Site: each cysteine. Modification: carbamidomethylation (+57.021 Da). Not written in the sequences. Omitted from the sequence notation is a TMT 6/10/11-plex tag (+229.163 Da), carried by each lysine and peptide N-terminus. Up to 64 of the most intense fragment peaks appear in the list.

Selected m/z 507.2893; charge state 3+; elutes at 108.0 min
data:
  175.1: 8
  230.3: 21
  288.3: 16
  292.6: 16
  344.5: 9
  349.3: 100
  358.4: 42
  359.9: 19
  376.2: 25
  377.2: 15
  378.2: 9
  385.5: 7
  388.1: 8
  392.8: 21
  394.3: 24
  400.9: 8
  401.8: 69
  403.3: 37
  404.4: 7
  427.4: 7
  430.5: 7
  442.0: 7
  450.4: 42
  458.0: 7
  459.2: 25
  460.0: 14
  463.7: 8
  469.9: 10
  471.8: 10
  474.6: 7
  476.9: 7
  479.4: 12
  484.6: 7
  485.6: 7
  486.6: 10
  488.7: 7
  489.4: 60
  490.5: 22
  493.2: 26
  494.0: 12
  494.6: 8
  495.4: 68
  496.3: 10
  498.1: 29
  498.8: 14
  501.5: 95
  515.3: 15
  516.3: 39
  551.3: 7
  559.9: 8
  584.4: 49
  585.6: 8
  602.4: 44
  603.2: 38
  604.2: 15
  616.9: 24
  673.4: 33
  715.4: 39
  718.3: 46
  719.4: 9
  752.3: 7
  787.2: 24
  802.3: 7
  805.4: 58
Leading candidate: ATISLSDSDLLR
Est. probability: 99%
Mods: only the fixed ones | Share of listed intensity explained: 45% | Bonds covered: 9 of 11 | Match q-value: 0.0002 | From protein: ATP-dependent RNA helicase DHX30 (DHX30, Q7L2E3) | Species: Homo sapiens | Neutral mass: 1518.846 Da | Order not shown by the fragments: A1-T2, D9-L10
Annotated peaks: {"175.1": "y1", "288.3": "y2", "516.3": "y4", "718.3": "y6", "359.9": "y6++", "805.4": "y7", "403.3": "y7++", "559.9": "y10++", "515.3": "b3", "602.4": "b4", "715.4": "b5", "802.3": "b6", "401.8": "b6++", "459.2": "b7++", "616.9": "b10++", "673.4": "b11++", "392.8": "b6-H2O++", "450.4": "b7-H2O++", "501.5": "precursor-H2O+++", "719.4": "y6 isotope"}

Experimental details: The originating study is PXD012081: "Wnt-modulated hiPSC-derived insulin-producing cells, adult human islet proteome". The sample was taken from Homo sapiens. Sample details: run type: fraction series; material: hiPSC-derived pancreatic endocrine cells and adult pancreatic islets (mixed in TMT pool); extract: basic pH reversed-phase peptide fraction. Digestion was done with trypsin. Instrument used: Orbitrap Fusion. Fragmentation used: CID. The fragment scans are low resolution (about ±0.5 m/z).